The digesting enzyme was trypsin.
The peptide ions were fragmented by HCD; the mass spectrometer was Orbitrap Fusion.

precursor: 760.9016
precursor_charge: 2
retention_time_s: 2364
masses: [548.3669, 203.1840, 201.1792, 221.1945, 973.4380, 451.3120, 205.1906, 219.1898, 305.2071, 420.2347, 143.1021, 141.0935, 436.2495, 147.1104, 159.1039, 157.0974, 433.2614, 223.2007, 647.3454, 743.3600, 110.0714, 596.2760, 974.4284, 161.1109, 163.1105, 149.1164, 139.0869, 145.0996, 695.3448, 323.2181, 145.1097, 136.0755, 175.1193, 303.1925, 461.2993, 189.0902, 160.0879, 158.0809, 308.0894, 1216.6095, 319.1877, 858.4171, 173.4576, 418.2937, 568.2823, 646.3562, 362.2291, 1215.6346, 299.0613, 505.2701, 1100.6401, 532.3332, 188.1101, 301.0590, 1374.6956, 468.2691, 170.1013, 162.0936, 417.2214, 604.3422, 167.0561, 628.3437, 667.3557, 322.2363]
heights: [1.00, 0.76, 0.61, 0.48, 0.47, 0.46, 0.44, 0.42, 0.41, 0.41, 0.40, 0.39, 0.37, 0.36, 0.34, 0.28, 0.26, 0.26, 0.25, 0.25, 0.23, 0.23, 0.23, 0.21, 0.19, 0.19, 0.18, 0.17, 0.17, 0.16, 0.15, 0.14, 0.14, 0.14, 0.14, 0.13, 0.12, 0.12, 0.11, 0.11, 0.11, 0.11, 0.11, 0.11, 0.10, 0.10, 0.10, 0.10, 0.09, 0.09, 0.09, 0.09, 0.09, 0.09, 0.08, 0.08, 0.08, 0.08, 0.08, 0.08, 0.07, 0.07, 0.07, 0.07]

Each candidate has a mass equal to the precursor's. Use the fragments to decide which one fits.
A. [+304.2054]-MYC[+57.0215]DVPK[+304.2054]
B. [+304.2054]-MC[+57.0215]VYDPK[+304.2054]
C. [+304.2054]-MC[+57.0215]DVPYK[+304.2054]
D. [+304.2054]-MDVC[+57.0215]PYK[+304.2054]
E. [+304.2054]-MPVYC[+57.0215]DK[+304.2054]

B, [+304.2054]-MC[+57.0215]VYDPK[+304.2054].

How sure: secure
Ions assigned:
y2	548.37
b5	973.44
y1	451.31
b1	436.25
b2	596.28
b3	695.34
immonium Y	136.08
b4	858.42
a2	568.28
y3-NH3	646.36
a3	667.36